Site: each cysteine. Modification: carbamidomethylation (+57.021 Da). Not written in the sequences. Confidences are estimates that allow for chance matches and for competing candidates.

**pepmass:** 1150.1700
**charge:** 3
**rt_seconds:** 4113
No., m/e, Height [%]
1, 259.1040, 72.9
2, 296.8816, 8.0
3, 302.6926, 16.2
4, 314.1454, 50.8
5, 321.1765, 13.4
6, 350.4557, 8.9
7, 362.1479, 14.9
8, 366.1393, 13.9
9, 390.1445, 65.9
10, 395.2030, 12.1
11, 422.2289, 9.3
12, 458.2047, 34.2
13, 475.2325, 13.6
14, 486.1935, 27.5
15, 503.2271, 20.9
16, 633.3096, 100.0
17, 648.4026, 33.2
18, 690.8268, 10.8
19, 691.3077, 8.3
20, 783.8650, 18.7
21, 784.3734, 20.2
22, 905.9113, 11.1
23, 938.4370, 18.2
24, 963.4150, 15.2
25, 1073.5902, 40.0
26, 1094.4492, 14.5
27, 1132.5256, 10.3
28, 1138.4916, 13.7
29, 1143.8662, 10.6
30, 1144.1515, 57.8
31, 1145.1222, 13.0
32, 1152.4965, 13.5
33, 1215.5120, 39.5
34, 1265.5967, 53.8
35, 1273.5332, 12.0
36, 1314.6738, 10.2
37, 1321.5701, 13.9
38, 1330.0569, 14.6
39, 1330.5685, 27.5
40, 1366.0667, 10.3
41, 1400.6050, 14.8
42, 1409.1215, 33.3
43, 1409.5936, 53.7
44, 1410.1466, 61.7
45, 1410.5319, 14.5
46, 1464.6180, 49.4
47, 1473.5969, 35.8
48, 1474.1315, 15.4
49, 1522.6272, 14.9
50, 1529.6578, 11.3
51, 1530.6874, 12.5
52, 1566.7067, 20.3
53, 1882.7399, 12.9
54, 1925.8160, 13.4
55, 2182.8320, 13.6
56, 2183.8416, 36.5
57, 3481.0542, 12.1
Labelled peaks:
321.1765: y3
422.2289: y4
938.4370: y10
1265.5967: y13
633.3096: y13^2+
690.8268: y14^2+
1566.7067: y16
783.8650: y16^2+
905.9113: y18^2+
1925.8160: y19
963.4150: y19^2+
1094.4492: y21^2+
1273.5332: y24^2+
1330.5685: y25^2+
1366.0667: y26^2+
1409.5936: y27^2+
259.1040: b3
390.1445: b4
503.2271: b5
1882.7399: b17
2183.8416: b20
1321.5701: y25-18^2+
1400.6050: y27-18^2+
1464.6180: y28-18^2+
486.1935: b5-17
362.1479: a4
475.2325: a5
1144.1515: parent-18^3+
784.3734: y16^2+ 13C
Rank 1: SGNMIQSANDKN[Deamidated]FDDEDSVDGNRPSSASSTSSK
Confidence: about even, 45%
Competing matches: SGNMIQSANDKNFDDEDSVDGNRPSSASSTSSK isolated at M+1 (less likely, 35%); SGNMIQSAN[Deamidated]DKNFDDEDSVDGNRPSSASSTSSK (less likely, 15%)
Protein: CLIP-associating protein 1 (CLASP1, Q7Z460)
Position in protein: 229-261

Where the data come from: The sample under study is from Homo sapiens. Conditions of this sample: strain: OVISE; material: cultured cells; genotype: ARID1A mutant with tet-inducible wild-type ARID1A; treatment: doxycycline (ARID1A induction); dose: 1 µg/ml; time: 96 h; medium: RPMI 1640 with 10% fetal calf serum. Protein cleavage by trypsin. Fragmentation mode: HCD.